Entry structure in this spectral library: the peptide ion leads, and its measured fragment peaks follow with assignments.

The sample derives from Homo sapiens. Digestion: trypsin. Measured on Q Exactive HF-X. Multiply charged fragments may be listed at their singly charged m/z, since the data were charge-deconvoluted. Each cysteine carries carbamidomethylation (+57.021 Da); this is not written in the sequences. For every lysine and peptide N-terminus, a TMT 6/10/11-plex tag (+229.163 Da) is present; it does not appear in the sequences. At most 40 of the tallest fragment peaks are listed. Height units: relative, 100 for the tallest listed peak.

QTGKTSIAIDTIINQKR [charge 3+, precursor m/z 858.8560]
[120.08 3];[173.15 4];[175.12 16] [y1];[230.17 36] [whole tag];[262.15 7];
[273.21 3];[301.21 3];[330.23 4] [a1];[358.23 12] [b1];[457.30 3];
[660.34 4];[749.34 4];[757.45 4];[774.48 4] [y4];[887.57 4] [y5];
[1000.55 5];[1033.64 3] [a6];[1058.53 4];[1061.64 10] [b6];[1101.70 26] [y7];
[1146.73 7] [a7];[1172.70 3];[1174.72 9] [b7];[1216.72 5] [y8];[1245.76 14] [b8];
[1358.84 5] [b9];[1400.85 5] [y10];[1473.87 18] [b10];[1559.71 4];[1562.72 7];
[1574.92 8] [b11];[1717.84 28];[2217.34 5] [y16];[2374.42 4];[2400.42 16];
[2418.44 54];[2514.53 3];[2530.53 7];[2557.54 18];[2574.56 100] [p]
Certainty: high, 99%

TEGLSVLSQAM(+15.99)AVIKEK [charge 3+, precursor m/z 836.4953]
[101.07 7] [imm Q];[110.07 24];[120.08 14];[136.08 12];[173.15 6];
[175.12 7];[230.17 71] [whole tag];[248.18 10];[331.22 9] [b1];[376.28 23] [y1];
[460.26 12] [b2];[505.32 11] [y2];[517.28 6] [b3];[602.37 6] [a4];[630.37 11] [b4];
[632.37 6];[699.39 9] [b5-H2O];[717.40 20] [b5];[751.48 5];[798.46 13] [b6-H2O];
[816.47 27] [b6];[818.52 6];[862.58 17] [y3];[929.55 22] [b7];[975.66 22] [y4];
[998.58 5] [b8-H2O];[1016.59 12] [b8];[1074.73 13] [y5];[1145.77 17] [y6];[1215.68 11] [b10];
[1228.81 17] [y7-CH4SO];[1299.84 11] [y8-CH4SO];[1514.94 10] [y10-CH4SO];[1628.02 5] [y11-CH4SO];[2268.34 7];
[2286.36 39];[2425.46 11];[2443.48 100];[2491.46 5];[2507.48 18] [p]
Certainty: high, 99%